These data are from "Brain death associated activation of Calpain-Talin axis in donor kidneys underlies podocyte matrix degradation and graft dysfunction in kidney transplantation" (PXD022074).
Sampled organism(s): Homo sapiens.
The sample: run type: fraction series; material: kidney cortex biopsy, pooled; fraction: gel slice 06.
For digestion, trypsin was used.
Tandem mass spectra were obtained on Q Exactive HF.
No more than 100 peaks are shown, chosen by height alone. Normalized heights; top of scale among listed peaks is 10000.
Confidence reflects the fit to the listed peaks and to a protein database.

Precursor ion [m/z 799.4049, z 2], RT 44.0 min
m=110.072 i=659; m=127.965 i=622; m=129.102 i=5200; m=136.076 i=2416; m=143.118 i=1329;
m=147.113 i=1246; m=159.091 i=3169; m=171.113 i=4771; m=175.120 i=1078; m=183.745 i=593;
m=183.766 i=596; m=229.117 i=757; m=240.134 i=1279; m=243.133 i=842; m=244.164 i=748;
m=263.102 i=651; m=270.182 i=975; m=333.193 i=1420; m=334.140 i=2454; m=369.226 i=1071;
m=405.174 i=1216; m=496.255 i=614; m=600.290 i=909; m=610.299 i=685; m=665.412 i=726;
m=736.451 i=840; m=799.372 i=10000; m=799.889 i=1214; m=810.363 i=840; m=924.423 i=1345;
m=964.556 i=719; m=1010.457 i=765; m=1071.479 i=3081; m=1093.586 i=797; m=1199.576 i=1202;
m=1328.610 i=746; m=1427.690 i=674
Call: VAVEKFNAENYWK
Probability correct: 99%
Also possible: none close
Calculated mass: 1596.7936 Da; Error: +1.0 ppm; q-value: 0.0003; Protein: Aldehyde oxidase (AOX1, Q06278); Position in protein: 991-1003; Protein's organism: Homo sapiens; Observed mass: 1596.795 Da; Residues the ladder does not order: V1-A2, A8-E9
Fragment matches: 129.102 y1-H2O, 136.076 Y immonium, 143.118 a2, 147.113 y1, 159.091 W immonium, 171.113 b2, 229.117 internal VE, 270.182 b3, 333.193 y2, 496.255 y3, 600.290 y9++, 610.299 y4, 810.363 y6, 924.423 y7, 1071.479 y8, 1199.576 y9, 1328.610 y10, 1427.690 y11